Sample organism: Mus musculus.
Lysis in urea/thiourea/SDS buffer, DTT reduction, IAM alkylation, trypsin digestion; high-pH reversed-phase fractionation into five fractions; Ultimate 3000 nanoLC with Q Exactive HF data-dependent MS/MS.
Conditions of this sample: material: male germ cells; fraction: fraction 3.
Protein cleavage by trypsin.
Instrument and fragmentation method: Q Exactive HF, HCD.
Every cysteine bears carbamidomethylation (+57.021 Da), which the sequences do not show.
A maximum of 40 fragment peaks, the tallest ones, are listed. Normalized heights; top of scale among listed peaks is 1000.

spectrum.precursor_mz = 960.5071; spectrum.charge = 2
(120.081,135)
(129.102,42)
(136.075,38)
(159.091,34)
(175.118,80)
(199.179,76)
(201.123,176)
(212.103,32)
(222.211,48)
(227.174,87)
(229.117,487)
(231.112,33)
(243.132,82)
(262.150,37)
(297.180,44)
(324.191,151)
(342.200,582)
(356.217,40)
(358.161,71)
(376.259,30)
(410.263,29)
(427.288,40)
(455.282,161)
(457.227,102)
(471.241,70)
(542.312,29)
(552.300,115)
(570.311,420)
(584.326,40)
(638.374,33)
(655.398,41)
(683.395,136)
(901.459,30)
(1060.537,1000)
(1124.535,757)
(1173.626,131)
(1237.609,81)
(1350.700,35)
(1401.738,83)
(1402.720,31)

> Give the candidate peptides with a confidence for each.
#1 EVILDLIPYENIM[Oxidation]VSR | 0.99

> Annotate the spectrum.
136.08 is immonium Y | 175.12 is y1 | 199.18 is internal IL-CO | 201.12 is a2 | 227.17 is internal IL | 229.12 is b2 | 262.15 is y2 | 324.19 is b3-H2O | 342.20 is b3 | 427.29 is a4 | 455.28 is b4 | 542.31 is a5 | 552.30 is b5-H2O | 570.31 is b5 | 655.40 is a6 | 683.40 is b6 | 1060.54 is y9-CH4SO | 1124.54 is y9 | 1173.63 is y10-CH4SO | 1237.61 is y10 | 1350.70 is y11 | 1401.74 is y12-CH4SO